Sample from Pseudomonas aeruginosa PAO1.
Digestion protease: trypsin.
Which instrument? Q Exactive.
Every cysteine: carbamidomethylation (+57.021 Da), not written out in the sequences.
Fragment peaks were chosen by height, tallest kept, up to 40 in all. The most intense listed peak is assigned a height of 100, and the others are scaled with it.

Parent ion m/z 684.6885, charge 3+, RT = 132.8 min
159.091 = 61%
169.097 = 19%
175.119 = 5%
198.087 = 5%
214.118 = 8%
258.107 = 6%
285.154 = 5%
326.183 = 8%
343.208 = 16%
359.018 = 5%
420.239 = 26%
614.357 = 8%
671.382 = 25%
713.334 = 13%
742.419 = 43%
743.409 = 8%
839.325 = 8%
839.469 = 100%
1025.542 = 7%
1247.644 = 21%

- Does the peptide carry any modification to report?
  No.

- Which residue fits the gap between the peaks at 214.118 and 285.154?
  Here the gap is 71.036, a match for alanine (A) with its residue mass of 71.037.

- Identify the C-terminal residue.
  R, that is, arginine.

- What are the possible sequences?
    AAAAEGELVQSWPAGSALPAR, probability 0.99

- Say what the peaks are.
  immonium W (159.091), internal-PA (169.097), y1 (175.119), b3 (214.118), internal-AEG (258.107), b4 (285.154), y3-NH3 (326.183), y3 (343.208), y9²⁺ (420.239), y6 (614.357), y7 (671.382), b8 (713.334), y8 (742.419), y9 (839.469), y10 (1025.542)

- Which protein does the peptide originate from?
  Probable chemotaxis transducer (PA2867, Q9HZX9), residues 47 to 67.

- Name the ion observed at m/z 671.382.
  The peak at m/z 671.382 belongs to y7, i.e. the last 7 residues (GSALPAR), charge 1+.

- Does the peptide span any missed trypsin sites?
  It has none.